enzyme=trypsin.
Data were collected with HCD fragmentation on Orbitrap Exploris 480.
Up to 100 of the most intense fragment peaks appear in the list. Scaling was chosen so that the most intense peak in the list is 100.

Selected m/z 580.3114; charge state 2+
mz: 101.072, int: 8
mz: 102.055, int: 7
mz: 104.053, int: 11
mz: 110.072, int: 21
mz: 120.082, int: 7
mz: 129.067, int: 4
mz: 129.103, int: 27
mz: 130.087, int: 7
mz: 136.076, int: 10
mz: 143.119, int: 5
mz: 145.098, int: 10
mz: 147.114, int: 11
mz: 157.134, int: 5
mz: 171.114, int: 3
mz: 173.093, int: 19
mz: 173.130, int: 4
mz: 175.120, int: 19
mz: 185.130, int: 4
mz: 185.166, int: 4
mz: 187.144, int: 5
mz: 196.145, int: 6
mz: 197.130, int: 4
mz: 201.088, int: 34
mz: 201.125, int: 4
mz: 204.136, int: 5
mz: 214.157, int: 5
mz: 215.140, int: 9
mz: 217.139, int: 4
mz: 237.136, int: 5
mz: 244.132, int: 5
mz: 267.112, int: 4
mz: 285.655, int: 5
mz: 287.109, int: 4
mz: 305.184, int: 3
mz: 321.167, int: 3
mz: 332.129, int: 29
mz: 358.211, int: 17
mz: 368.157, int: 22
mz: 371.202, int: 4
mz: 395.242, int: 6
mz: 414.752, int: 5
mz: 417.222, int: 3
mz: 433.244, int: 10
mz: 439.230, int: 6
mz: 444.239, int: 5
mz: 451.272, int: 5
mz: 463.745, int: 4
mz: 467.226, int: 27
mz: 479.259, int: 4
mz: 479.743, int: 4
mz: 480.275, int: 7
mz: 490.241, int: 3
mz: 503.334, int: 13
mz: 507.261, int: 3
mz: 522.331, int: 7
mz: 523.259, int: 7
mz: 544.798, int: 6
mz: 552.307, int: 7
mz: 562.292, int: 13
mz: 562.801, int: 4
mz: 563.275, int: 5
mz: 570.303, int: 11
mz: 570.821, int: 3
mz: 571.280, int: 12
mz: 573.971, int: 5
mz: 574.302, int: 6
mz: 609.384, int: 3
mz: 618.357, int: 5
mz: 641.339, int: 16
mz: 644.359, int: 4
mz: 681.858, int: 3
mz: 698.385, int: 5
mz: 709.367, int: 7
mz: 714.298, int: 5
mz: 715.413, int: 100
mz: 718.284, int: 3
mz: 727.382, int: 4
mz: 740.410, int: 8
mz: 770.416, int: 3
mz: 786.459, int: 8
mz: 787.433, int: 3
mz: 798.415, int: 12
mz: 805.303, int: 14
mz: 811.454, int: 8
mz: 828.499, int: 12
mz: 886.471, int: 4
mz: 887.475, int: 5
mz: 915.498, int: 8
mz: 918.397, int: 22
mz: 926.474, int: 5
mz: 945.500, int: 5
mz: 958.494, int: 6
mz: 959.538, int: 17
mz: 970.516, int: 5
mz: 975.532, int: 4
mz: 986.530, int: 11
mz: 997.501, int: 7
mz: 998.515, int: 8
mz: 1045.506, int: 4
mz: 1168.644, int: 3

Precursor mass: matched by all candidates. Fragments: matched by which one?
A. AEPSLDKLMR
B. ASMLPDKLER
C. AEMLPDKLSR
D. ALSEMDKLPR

AEMLPDKLSR (C). b and y ions matched in the spectrum: 5 for A, 2 for B, 12 for C and 3 for D.

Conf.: 99%
Annotated peaks: 102.055 imm. E | 104.053 imm. M | 173.093 a2 | 175.120 y1 | 201.088 b2 | 332.129 b3 | 358.211 y6(2+) | 414.752 y7(2+) | 480.275 y8(2+) | 503.334 y4 | 544.798 y9(2+) | 618.357 y5 | 698.385 y6-NH3 | 715.413 y6 | 828.499 y7 | 959.538 y8